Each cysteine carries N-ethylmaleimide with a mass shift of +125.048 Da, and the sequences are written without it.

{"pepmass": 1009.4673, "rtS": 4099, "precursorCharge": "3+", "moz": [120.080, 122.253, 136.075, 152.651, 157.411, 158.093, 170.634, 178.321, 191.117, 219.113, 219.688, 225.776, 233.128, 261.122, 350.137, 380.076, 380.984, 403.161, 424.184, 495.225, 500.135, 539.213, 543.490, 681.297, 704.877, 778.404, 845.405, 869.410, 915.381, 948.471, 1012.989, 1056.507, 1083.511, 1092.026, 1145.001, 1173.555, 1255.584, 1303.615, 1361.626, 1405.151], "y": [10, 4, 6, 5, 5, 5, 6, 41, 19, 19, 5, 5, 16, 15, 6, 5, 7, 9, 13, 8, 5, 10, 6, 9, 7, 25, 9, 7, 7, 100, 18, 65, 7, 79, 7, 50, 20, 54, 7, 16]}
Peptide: AFSDPYYASEPQDFNPLAAEQERPQR (90%)
Elemental formula: C134H192N36O45 | Explained intensity: 78% | Protein: t-SNARE (AAT19DRAFT_8987, A0A2T0AIU7) | Protein positions: 35-60 | Species: Rhodotorula toruloides | Precursor neutral mass: 3025.380 Da
Fragment matches:
ion	m/z
immonium F	120.080
immonium Y	136.075
y1-NH3+	158.093
a2+	191.117
b2+	219.113
int. PY-CO	233.128
int. PY	261.122
int. FSD	350.137
b4-H2O+	403.161
int. PYY	424.184
int. PYYA	495.225
int. DPYY	539.213
b6+	681.297
y12++	704.877
y13++	778.404
b8+	915.381
y16++	948.471
y17++	1012.989
y18++	1056.507
y19-NH3++	1083.511
y19++	1092.026
y20++	1173.555
y22++	1303.615

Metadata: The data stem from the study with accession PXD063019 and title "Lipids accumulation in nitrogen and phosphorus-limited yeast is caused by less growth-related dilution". The study covers Yarrowia lipolytica and Rhodotorula toruloides. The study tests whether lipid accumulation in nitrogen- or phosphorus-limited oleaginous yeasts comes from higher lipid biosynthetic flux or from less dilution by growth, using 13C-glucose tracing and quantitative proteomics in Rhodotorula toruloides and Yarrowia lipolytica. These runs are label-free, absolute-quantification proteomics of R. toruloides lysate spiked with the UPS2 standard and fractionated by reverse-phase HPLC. Sample conditions: strain: IFO0880; material: cells; method: label-free data-dependent acquisition, Orbitrap Fusion Lumos. Peptides were generated by digestion with trypsin. The fragmentation method was HCD.